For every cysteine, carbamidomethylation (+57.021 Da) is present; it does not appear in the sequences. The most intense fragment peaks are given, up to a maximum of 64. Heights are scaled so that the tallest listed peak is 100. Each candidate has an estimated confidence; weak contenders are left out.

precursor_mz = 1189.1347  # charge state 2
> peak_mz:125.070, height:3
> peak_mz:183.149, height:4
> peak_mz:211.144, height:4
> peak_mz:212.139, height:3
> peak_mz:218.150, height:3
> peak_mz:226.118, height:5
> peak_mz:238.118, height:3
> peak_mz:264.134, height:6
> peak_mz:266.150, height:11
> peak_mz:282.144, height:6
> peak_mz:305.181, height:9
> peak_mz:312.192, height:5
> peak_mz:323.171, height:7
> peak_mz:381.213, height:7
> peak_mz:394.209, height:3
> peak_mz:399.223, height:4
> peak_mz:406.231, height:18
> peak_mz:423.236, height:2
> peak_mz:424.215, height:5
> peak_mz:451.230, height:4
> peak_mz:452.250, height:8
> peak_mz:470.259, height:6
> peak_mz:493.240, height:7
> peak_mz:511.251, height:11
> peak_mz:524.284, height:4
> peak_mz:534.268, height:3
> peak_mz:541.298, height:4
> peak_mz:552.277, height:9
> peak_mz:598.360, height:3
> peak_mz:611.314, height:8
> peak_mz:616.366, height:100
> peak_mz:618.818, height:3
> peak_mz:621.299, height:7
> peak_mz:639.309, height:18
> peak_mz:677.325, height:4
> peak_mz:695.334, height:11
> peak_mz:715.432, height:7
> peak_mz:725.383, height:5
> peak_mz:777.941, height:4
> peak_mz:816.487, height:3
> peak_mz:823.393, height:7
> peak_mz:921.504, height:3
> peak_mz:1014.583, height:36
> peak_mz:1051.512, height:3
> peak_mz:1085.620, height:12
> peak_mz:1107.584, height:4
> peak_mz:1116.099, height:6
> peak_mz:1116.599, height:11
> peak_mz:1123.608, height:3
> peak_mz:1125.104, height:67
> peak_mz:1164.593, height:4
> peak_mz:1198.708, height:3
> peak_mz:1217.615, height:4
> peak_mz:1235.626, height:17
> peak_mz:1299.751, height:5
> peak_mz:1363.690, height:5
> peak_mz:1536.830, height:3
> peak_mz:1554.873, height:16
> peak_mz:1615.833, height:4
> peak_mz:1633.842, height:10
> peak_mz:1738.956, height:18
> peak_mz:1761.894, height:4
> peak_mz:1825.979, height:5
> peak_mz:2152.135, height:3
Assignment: GAPPAGTSPSPGTTLAPTTVPITSAK (0.99)
Modified residues: none | Chemical formula: C104H173N27O36 | Monoisotopic mass: 2376.2537 Da | Matched intensity: 82% | Bonds covered: 18 of 25 | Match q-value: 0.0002 | Neutral mass: 2376.255 Da | Order not fixed by the main ion series: G1-A2, P9-S10, P11-T13, P17-T18, P21-I22, A25-K26
Assignments: y2 (218.15), y3 (305.18), y4 (406.23), y6 (616.37), y7 (715.43), y8 (816.49), y10 (1014.58), y11 (1085.62), y12 (1198.71), y13 (1299.75), y16 (1554.87), y16++ (777.94), y18 (1738.96), y19 (1825.98), y23 (2152.14), y24++ (1125.10), b3 (226.12), b4 (323.17), b5 (394.21), b6 (451.23), b7 (552.28), b8 (639.31), b10 (823.39), b16 (1363.69), b20 (1761.89), y6-H2O (598.36), y24-H2O++ (1116.10), y24-NH3++ (1116.60), b7-H2O (534.27), b8-H2O (621.30), a6 (423.24), a7 (524.28), a8 (611.31), int(PI-CO) (183.15), int(PI) (211.14), int(PSP-H2O) (264.13), int(APP) (266.15), int(PSP) (282.14), int(PIT) (312.19), int(PTTV) (399.22), int(PPAGT) (424.22), int(PGTTL) (470.26), int(PPAGTS) (511.25), int(PGTTLA) (541.30)

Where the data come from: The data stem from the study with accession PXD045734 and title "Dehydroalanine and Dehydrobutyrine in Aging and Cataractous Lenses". The sample derives from Homo sapiens. Lens regions homogenized and split into water-soluble, urea-soluble and urea-insoluble fractions; reduced, alkylated, trypsin-digested, STAGE-tip cleaned; nanoLC C18 90-min gradient, Q Exactive Plus, data-dependent HCD MS/MS. Conditions of this sample: material: lens fiber cells; extract: urea-insoluble fraction. The proteins were cleaved with trypsin. These are HCD spectra.